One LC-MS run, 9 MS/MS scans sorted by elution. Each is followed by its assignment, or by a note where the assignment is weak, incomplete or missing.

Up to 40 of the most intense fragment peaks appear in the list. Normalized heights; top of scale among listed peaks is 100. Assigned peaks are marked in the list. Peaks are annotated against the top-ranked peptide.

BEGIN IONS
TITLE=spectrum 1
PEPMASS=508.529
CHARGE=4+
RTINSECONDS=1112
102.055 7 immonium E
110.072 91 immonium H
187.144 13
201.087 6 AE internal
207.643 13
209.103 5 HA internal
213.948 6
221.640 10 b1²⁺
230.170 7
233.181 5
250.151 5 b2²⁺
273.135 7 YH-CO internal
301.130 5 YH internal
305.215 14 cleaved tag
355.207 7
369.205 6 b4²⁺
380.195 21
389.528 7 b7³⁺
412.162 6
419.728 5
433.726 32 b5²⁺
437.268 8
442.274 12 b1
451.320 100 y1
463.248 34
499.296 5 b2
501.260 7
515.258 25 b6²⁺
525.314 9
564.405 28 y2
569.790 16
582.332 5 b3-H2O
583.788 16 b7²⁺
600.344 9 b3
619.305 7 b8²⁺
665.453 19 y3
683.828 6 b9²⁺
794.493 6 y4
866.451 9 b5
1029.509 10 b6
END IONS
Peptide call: (+304.21)-HGTHEYHAETIK(+304.21)
Match confidence: high

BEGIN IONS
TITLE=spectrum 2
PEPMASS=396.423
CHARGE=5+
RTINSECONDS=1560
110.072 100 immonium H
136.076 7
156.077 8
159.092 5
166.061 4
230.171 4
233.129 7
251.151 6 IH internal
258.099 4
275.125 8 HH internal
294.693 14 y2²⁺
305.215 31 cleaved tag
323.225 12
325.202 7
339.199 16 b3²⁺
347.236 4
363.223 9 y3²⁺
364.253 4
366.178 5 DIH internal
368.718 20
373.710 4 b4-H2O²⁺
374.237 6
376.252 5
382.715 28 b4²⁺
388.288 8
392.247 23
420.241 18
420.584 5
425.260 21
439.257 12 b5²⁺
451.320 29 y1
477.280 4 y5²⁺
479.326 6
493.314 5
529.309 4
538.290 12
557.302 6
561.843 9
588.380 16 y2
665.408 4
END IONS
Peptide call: (+304.21)-RSESLM(+15.99)DIHHK(+304.21) at M+1
Match confidence: high

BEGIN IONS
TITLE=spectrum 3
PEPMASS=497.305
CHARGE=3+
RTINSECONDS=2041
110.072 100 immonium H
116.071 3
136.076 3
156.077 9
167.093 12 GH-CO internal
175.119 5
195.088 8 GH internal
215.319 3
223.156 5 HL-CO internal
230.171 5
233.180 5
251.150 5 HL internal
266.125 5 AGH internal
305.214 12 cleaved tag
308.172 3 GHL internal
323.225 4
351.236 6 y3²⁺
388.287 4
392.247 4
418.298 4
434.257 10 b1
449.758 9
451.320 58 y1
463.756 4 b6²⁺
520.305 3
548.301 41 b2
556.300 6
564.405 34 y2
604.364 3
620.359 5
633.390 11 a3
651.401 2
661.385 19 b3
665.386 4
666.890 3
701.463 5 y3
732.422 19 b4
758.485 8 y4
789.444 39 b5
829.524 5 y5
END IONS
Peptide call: (+304.21)-ENIAGHLK(+304.21)
Match confidence: high

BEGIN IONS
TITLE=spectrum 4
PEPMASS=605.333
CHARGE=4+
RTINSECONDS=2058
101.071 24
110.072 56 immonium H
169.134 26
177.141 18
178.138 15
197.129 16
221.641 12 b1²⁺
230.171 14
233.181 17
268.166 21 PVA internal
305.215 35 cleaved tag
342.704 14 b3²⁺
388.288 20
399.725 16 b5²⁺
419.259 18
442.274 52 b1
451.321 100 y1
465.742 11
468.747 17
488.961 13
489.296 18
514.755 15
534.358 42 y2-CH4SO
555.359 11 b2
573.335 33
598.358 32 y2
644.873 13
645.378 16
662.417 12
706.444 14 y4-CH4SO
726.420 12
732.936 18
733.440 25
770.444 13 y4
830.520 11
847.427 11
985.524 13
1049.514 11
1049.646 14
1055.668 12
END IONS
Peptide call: (+304.21)-HLEGGC(+57.02)SVPVAVHTAM(+15.99)K(+304.21) at M+1
Match confidence: medium

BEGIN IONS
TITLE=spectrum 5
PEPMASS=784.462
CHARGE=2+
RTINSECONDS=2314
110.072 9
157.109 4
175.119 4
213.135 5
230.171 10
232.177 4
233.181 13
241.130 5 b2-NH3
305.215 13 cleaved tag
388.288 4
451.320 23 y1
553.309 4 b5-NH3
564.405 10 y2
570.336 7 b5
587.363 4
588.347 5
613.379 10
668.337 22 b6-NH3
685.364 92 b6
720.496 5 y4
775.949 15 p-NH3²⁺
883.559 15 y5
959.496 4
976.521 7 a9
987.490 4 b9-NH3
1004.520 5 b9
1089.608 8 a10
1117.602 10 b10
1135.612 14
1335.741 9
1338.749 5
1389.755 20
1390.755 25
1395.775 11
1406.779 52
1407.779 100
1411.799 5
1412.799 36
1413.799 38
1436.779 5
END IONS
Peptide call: RTIAQDYGVLK(+304.21)
Match confidence: high

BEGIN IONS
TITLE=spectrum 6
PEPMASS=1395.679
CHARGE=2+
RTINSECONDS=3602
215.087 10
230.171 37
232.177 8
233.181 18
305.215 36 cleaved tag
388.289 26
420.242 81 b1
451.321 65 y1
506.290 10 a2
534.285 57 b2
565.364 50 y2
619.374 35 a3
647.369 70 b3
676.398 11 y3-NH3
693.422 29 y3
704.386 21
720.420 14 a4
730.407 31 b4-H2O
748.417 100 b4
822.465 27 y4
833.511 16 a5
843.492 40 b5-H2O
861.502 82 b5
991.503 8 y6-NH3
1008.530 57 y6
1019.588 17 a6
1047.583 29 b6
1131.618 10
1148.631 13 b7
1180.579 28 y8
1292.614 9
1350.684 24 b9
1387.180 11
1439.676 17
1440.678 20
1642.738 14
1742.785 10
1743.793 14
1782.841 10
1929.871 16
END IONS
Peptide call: (+304.21)-DNLTLWTSDMQ(+0.98)GDGEEQNK(+304.21)
Match confidence: medium
Alternatives: (+304.21)-DNLTLWTSDMQGDGEEQNK(+304.21) at M+1 (very low)
Deamidation and a 13C precursor both add about 1 Da.

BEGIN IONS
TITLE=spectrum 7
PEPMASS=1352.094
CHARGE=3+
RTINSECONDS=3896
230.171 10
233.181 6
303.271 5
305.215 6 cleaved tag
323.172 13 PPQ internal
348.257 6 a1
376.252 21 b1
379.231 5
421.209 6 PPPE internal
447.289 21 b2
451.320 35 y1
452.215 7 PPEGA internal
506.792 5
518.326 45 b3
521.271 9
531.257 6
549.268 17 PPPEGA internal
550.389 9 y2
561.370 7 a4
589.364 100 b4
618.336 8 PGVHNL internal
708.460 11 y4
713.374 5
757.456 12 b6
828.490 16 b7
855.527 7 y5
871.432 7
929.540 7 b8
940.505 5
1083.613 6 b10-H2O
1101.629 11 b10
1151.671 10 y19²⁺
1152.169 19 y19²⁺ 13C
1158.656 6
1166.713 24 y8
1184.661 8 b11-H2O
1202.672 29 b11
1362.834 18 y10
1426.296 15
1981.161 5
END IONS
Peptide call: (+304.21)-AAAAPAATTATPPPEGAPPQPGVHNLPVPTLFGTVK(+304.21) at M+2
Match confidence: medium
Alternatives: (+304.21)-AAAAPAATTATPPPEGAPPQPGVHN(+0.98)LPVPTLFGTVK(+304.21) at M+1 (very low)
Deamidation and a 13C precursor both add about 1 Da.

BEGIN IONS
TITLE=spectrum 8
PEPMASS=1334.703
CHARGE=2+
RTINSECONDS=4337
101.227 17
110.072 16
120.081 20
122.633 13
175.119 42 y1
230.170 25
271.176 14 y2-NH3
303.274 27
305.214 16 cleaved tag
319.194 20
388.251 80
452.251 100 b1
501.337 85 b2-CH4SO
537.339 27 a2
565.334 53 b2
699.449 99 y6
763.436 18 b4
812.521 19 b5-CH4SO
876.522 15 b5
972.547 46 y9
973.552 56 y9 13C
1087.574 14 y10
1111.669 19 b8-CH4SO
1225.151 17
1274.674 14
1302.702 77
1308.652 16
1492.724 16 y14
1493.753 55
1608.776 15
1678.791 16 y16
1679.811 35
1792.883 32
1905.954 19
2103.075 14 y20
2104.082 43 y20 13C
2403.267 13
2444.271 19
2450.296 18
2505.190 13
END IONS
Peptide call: (+304.21)-M(+15.99)LPTIIADNAGYDSADLVAQLR at M+1
Match confidence: low
Alternatives: (+304.21)-M(+15.99)LPTIIADN(+0.98)AGYDSADLVAQLR (very low)
Deamidation and a 13C precursor both add about 1 Da.

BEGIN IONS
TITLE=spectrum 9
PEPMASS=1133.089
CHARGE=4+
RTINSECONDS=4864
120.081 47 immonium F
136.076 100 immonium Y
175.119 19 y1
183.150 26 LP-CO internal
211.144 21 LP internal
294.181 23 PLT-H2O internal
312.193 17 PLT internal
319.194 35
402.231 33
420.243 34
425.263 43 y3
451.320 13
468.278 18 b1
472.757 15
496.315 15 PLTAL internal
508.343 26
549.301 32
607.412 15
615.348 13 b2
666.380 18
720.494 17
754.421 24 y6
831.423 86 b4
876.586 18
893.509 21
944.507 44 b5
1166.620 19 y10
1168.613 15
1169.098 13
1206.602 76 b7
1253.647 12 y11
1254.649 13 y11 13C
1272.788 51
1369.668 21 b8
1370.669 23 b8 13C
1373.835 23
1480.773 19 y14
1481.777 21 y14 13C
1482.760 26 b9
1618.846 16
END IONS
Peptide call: (+304.21)-YFTDLFDYLPLTALVDGQIFC(+57.02)LHGGLSPSIDTLDHIR at M+2
Match confidence: medium
Alternatives: (+304.21)-YFTDLFDYLPLTALVDGQ(+0.98)IFC(+57.02)LHGGLSPSIDTLDHIR at M+1 (very low)
Deamidation and a 13C precursor both add about 1 Da.

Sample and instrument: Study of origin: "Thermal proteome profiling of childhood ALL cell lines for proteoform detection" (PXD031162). The biological source of the sample is Homo sapiens. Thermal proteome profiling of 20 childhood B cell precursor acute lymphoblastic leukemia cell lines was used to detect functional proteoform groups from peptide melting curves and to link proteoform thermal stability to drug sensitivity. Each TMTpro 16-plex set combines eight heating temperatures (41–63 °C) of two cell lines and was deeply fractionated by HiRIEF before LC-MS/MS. Experimental condition: material: cells; health: childhood B cell precursor acute lymphoblastic leukemia; extract: soluble protein after heat treatment; fraction: 55. Protease: trypsin. Which instrument and fragmentation? Q Exactive HF and HCD.